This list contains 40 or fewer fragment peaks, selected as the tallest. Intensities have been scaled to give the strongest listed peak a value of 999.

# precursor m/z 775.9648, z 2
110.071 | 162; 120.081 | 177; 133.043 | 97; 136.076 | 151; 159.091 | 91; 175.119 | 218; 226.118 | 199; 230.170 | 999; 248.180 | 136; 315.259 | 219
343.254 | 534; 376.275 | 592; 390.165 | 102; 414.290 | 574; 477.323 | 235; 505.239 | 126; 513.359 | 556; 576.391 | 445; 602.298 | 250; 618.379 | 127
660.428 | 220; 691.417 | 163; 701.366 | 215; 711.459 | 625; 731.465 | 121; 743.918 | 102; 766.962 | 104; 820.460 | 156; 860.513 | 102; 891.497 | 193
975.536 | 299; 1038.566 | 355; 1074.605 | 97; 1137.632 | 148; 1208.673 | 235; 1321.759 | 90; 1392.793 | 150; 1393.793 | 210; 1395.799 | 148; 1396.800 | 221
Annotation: imm(F) at 120.08, cleaved tag at 230.17, a1 at 315.26, b1 at 343.25, y1 at 376.28, b2 at 414.29, y2 at 477.32, b3 at 513.36, y3 at 576.39, b4 at 660.43, y4 at 691.42, b5 at 731.47, parent-H2O^2 at 766.96, y5 at 820.46, b6 at 860.51, y6 at 891.50, b7 at 975.54, y7 at 1038.57, b8 at 1074.61, y8 at 1137.63, y9 at 1208.67
Proposed sequence: [TMT6plex]-LAVFAEDVTK[TMT6plex]
Reliability: 99%
Runners-up: none
Modified residues: a TMT 6/10/11-plex tag on the N-terminus and a TMT 6/10/11-plex tag on K10; Monoisotopic mass: 1549.9121 Da; Bonds covered: 9 of 9; Precursor neutral mass: 1549.915 Da; Order not fixed by the main ion series: none

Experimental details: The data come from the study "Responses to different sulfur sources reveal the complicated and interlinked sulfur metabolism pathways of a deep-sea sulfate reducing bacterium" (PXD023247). Organism of origin: Oceanidesulfovibrio marinus. Sample conditions: run type: fraction series; strain: CS1; material: cells. The digesting enzyme was trypsin. Setup: Q Exactive Plus, HCD.